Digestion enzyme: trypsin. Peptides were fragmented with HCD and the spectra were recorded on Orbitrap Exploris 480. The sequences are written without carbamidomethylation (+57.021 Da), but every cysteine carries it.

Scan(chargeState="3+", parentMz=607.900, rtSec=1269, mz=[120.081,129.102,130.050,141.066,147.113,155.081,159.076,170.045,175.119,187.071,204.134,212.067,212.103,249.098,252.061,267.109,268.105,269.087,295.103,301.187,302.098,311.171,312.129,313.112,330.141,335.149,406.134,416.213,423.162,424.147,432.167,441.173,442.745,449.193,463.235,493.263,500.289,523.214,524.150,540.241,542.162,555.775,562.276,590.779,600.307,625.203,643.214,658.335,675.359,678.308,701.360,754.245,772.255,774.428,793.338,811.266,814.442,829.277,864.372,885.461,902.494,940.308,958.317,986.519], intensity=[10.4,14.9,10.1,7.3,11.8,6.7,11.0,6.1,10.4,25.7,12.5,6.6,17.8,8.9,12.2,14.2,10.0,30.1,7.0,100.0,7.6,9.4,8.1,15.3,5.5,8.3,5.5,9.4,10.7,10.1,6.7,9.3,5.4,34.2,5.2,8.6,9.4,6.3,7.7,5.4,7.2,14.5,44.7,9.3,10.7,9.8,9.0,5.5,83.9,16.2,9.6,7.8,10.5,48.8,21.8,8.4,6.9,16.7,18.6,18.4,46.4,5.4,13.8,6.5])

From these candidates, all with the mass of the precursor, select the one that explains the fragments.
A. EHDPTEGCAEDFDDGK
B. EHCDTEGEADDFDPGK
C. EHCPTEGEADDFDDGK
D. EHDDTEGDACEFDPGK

Candidate B. Matched fragment ions of the b and y series: 3 for A, 13 for B, 3 for C and 5 for D.

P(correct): 99%
Peak annotations: y3 at 301.187, y7 at 793.338, y8 at 864.372, b7 at 829.277, y6 at 678.308, y1-H2O at 129.102, b2 at 267.109, b8 at 958.317, y2 at 204.134, y1 at 147.113, b6 at 772.255, imm(F) at 120.081, b5-H2O at 625.203, y4 at 416.213, b5 at 643.214, b2-H2O at 249.098, b7-H2O at 811.266, b6-H2O at 754.245, b4-H2O at 524.150, int ADD at 302.098, b4 at 542.162, b7-H2O^2 at 406.134, b8-H2O at 940.308